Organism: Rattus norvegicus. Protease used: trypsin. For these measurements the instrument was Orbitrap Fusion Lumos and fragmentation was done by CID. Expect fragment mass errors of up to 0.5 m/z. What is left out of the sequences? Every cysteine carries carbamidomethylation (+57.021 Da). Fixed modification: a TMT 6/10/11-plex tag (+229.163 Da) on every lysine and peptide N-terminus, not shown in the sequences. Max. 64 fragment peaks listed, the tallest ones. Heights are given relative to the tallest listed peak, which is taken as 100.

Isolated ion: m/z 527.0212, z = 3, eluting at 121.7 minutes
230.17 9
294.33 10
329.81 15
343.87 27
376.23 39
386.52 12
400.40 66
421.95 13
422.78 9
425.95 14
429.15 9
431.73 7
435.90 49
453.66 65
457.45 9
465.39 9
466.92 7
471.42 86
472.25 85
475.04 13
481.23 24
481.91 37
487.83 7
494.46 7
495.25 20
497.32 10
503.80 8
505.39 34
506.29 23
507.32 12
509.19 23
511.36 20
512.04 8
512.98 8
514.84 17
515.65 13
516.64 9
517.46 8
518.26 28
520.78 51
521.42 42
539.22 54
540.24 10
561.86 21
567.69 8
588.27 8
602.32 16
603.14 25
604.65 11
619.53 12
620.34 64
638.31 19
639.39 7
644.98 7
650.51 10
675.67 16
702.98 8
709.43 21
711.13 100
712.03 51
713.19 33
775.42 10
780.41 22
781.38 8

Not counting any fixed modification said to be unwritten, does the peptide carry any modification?
No.

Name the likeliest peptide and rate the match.
KVLAAVYK (high, 99%)

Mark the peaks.
b1^2 = 294.33, b2^2 = 343.87, y1 = 376.23, b3^2 = 400.40, b4^2 = 435.90, b5^2 = 471.42, y7-H2O^2 = 487.83, b6-H2O^2 = 512.04, b6^2 = 520.78, y2 = 539.22, y2 M+1 = 540.24, b7^2 = 602.32, y3-H2O = 620.34, y3 = 638.31, y3 M+1 = 639.39, y4 = 709.43, y5 = 780.41, y5 M+1 = 781.38

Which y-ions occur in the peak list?
y1, y2, y3, y4 and y5.

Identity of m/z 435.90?
m/z 435.90, ion b4^2, the first 4 residues (KVLA), charge 2+.

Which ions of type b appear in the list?
b1, b2, b3, b4, b5, b6 and b7.

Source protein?
Fructose-bisphosphate aldolase B (Aldob, P00884), residues 208 to 215; the same sequence is also encoded elsewhere (other genes: 3).